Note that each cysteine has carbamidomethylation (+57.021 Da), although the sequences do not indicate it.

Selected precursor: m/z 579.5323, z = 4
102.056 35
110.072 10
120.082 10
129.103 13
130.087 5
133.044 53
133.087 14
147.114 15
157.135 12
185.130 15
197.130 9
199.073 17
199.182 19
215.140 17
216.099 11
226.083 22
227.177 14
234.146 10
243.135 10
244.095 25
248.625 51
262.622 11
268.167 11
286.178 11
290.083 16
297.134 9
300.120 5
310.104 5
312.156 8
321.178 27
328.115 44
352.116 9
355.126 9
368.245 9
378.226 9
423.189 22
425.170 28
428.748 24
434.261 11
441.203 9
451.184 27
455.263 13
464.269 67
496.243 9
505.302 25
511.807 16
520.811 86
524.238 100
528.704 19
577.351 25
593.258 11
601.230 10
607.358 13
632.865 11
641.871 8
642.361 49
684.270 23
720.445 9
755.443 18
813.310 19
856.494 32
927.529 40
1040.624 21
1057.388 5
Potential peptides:
  (ac)-M(ox)EDPVCENEILATLHAISSK (99%)
Theoretical neutral mass: 2314.0821 Da
Mass error: +7.8 ppm
Matched intensity: 50%
Bonds covered: 12 of 19
Precursor neutral mass: 2314.100 Da
Order not shown by the fragments: M1-N8
Labelled peaks: 102.06 -> imm(E); 110.07 -> imm(H); 129.10 -> y1-H2O; 130.09 -> y1-NH3; 133.04 -> imm(C(cam)); 147.11 -> y1; 234.15 -> y2; 268.17 -> int. LAT-H2O; 286.18 -> int. LAT; 312.16 -> int. DPV; 321.18 -> y3; 378.23 -> y7++; 428.75 -> y8++; 434.26 -> y4; 441.20 -> int. EDPV; 455.26 -> y9-H2O++; 464.27 -> y9++; 505.30 -> y5; 511.81 -> y10-H2O++; 520.81 -> y10++; 577.35 -> y11++; 632.87 -> y12-H2O++; 641.87 -> y12++; 642.36 -> y6; 755.44 -> y7; 856.49 -> y8; 927.53 -> y9; 1040.62 -> y10

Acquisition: Sample origin: Homo sapiens. Sample details: method: Q Exactive, LC-MS/MS. Proteolytic enzyme: trypsin. The fragmentation method was HCD.